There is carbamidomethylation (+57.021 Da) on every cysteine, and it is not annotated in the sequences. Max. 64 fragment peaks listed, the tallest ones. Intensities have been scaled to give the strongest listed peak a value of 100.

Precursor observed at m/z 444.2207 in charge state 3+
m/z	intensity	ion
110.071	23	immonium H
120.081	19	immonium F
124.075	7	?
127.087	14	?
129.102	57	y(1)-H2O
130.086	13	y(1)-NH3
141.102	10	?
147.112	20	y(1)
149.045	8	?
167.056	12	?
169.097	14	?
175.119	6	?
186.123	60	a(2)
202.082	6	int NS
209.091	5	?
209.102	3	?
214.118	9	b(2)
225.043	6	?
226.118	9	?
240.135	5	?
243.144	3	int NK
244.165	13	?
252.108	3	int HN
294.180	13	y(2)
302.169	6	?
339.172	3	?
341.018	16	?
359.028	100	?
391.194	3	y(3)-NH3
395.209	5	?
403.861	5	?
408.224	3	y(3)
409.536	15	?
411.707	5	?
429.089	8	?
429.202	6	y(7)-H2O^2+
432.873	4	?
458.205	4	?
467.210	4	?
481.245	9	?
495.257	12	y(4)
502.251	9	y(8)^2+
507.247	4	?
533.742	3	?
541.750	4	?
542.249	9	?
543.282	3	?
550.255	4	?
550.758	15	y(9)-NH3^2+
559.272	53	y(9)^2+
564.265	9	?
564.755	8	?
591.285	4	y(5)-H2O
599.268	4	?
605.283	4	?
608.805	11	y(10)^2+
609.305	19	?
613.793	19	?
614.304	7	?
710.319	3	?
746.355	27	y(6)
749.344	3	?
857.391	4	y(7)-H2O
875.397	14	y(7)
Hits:
* NVNKEHNSNFK (0.99)
Mods: none
Elemental formula: C56H87N19O19
Calculated monoisotopic mass: 1329.6426 Da
Precursor mass error: -1.7 ppm
Intensity explained: 49%
Backbone bonds with an ion: 9 of 10
Neutral mass: 1329.640 Da
Order not fixed by the main ion series: H6-N7

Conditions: The sample was taken from Mus musculus. Sample conditions: genotype: wild type; material: spleen; extract: integral membrane fraction (carbonate-extracted); time: adult. Proteins were digested with trypsin.